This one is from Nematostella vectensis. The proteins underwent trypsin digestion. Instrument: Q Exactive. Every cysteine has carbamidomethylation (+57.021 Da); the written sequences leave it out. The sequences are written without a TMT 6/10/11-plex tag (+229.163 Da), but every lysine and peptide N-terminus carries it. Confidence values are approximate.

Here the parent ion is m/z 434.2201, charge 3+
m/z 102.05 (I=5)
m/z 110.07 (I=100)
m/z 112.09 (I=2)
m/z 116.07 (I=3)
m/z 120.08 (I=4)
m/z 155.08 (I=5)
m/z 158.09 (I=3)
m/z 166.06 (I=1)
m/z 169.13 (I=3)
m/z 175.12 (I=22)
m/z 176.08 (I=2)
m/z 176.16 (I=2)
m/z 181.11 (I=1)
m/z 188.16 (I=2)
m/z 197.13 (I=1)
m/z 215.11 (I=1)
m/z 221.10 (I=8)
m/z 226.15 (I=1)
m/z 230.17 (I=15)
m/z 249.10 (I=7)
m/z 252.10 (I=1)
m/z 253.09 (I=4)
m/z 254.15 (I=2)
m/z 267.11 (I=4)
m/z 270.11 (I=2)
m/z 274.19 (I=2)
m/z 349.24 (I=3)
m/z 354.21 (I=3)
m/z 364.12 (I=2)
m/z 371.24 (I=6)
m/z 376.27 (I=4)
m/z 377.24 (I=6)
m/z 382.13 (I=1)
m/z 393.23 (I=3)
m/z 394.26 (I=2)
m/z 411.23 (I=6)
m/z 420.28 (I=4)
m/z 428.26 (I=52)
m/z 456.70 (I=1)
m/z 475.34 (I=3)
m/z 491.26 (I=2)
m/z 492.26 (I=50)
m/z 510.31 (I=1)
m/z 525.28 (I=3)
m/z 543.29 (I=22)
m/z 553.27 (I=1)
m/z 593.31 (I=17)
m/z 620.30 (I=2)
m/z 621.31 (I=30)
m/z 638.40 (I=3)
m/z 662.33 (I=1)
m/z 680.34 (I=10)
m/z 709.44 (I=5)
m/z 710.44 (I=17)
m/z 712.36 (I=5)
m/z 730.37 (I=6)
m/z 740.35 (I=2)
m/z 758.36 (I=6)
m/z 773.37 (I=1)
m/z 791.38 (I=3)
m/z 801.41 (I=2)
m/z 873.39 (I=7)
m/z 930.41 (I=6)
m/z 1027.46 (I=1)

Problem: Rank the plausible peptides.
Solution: {"FDEHDGPVR": "99%"}

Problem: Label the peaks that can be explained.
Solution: 175.12 = y1 | 274.19 = y2 | 371.24 = y3 | 428.26 = y4 | 543.29 = y5 | 680.34 = y6 | 377.24 = b1 | 492.26 = b2 | 621.31 = b3 | 758.36 = b4 | 873.39 = b5 | 930.41 = b6 | 1027.46 = b7 | 158.09 = y1-NH3 | 354.21 = y3-NH3 | 411.23 = y4-NH3 | 525.28 = y5-H2O | 662.33 = y6-H2O | 791.38 = y7-H2O | 740.35 = b4-H2O | 456.70 = b6-H2O++ | 349.24 = a1 | 593.31 = a3 | 730.37 = a4 | 155.08 = internal-GP | 169.13 = internal-PV-CO | 197.13 = internal-PV | 249.10 = internal-EH-H2O | 253.09 = internal-HD | 254.15 = internal-GPV | 267.11 = internal-EH | 270.11 = internal-DGP | 364.12 = internal-DEH-H2O | 382.13 = internal-DEH | 102.05 = E immonium | 110.07 = H immonium | 112.09 = R-NH3 immonium | 120.08 = F immonium | 230.17 = tag ion